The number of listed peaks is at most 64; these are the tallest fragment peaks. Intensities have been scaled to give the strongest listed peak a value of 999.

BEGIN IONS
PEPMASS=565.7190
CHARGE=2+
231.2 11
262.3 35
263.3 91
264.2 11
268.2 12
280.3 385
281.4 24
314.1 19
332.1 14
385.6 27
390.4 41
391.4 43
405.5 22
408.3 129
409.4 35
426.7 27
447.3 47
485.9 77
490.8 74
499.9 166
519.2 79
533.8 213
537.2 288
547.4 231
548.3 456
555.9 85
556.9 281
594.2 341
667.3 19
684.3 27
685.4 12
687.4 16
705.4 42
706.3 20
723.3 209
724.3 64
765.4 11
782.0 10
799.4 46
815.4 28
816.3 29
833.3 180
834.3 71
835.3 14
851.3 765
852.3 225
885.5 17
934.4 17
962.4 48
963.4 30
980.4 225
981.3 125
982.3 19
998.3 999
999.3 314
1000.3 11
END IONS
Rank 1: ETTDM(+15.99)EQFN (secure)
Modified residues: oxidation on M5
Elemental formula: C45H67N11O21S
Precursor error: +0.1 ppm
Matched intensity: 70%
Backbone bonds with an ion: 6 of 8
Protein: NAD(P)H-quinone oxidoreductase subunit 4L (ndhE, P26524)
Residues: 91-99
Organism: Synechocystis sp.
Observed mass: 1129.423 Da
Order not shown by the fragments: E1-T3
Annotated peaks: y2-H2O (262.3) | y2 (280.3) | b3-H2O (314.1) | y3 (408.3) | y3 13C (409.4) | b4 (447.3) | y4-H2O (519.2) | y4 (537.2) | p-H2O^2 (556.9) | b5 (594.2) | y5 (684.3) | y5 13C (685.4) | b6-H2O (705.4) | b6-H2O 13C (706.3) | b6 (723.3) | b6 13C (724.3) | y6 (799.4) | b7-H2O (833.3) | b7 (851.3) | b7 13C (852.3) | b8-H2O (980.4) | b8 (998.3) | b8 13C (999.3)

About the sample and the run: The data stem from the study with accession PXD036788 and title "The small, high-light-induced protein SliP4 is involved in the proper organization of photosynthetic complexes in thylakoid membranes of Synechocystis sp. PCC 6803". Organism(s): Synechocystis sp. PCC 6803. The proteins were cleaved with trypsin. Measurements were performed with LTQ Orbitrap Velos as the instrument. Low-resolution MS/MS; allow 0.5 m/z on fragment masses.